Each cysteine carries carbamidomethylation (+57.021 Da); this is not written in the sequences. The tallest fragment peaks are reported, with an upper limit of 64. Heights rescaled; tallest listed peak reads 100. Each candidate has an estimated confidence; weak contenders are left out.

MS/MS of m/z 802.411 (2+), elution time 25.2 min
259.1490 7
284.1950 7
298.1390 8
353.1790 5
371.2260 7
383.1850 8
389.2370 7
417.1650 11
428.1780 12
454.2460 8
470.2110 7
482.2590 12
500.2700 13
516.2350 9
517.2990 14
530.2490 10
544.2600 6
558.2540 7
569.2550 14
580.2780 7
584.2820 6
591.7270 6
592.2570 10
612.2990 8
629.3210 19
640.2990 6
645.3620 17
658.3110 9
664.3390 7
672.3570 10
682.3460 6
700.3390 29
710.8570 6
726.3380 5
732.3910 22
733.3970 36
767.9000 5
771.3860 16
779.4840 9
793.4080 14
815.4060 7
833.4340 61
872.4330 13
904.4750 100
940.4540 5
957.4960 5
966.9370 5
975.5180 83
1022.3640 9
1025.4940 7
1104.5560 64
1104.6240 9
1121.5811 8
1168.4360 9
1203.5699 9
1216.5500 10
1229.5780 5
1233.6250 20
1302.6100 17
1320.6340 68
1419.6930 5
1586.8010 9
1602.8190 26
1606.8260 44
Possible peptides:
1. ALVSEEAATSQQLEK - 99%
Modifications: none
Bond coverage: 11 of 14
Protein's organism: Flavobacterium johnsoniae
Order not shown by the fragments: A1-L2, L13-K15
Peak identities: 389.2370 [y3]; 517.2990 [y4]; 645.3620 [y5]; 732.3910 [y6]; 833.4340 [y7]; 904.4750 [y8]; 975.5180 [y9]; 1104.5560 [y10]; 1320.6340 [y12]; 1419.6930 [y13]; 284.1950 [b3]; 371.2260 [b4]; 500.2700 [b5]; 629.3210 [b6]; 700.3390 [b7]; 771.3860 [b8]; 872.4330 [b9]; 957.4960 [y9-H2O]; 544.2600 [y10-NH3++]; 1216.5500 [y11-NH3]; 1302.6100 [y12-H2O]; 482.2590 [b5-H2O]; 682.3460 [b7-H2O]; 672.3570 [a7]; 793.4080 [precursor-H2O++]

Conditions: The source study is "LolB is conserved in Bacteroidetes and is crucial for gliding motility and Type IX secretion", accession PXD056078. organism=Flavobacterium johnsoniae. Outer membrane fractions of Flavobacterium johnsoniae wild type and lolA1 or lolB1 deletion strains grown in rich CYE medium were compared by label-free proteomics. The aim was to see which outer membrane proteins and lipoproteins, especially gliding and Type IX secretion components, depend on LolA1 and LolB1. The digest was prepared with trypsin. Acquisition was done on timsTOF Pro.